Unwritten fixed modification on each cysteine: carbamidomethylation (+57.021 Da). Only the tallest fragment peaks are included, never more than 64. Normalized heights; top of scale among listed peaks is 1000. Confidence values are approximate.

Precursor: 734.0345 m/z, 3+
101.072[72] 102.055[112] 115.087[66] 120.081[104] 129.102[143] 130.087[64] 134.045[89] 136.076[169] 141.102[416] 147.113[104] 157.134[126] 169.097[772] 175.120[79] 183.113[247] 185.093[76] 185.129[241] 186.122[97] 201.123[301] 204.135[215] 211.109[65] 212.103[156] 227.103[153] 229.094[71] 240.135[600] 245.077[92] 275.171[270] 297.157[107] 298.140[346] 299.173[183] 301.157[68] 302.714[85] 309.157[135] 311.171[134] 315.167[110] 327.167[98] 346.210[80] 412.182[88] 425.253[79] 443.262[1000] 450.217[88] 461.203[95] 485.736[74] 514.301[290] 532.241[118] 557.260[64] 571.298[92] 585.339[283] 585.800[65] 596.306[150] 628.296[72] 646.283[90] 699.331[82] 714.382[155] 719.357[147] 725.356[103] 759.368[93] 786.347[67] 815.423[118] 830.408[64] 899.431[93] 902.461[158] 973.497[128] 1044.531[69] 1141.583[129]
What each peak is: 147.113 is y1, 204.135 is y2, 275.171 is y3, 346.210 is y4, 443.262 is y5, 514.301 is y6, 585.339 is y7, 714.382 is y8, 815.423 is y9, 902.461 is y10, 973.497 is y11, 1044.531 is y12, 1141.583 is y13, 571.298 is y13++, 185.129 is b2, 299.173 is b3, 596.306 is b6, 759.368 is b7, 830.408 is b8, 129.102 is y1-H2O, 130.087 is y1-NH3, 899.431 is b9-H2O, 157.134 is a2, 141.102 is int. AP-CO, 169.097 is int. AP, 212.103 is int. NP, 227.103 is int. PE, 240.135 is int. AAP, 297.157 is int. PAAG, 298.140 is int. PEA, 311.171 is int. AAPA, 327.167 is int. SAAP, 412.182 is int. ANPE, 461.203 is int. PEAY, 532.241 is int. PEAYA, 557.260 is int. PAASTE, 102.055 is immonium E, 136.076 is immonium Y
Candidate: IANPEAYASAAPAASTEAAPAAGK, probability 0.99
Mass error: +0.4 ppm; Protein: Large ribosomal subunit protein uL10 (p0, Q96TJ5)

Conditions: Sampled organism(s): Neurospora crassa. Proteins were subjected to digestion with trypsin. Measurements were performed with Q Exactive as the instrument.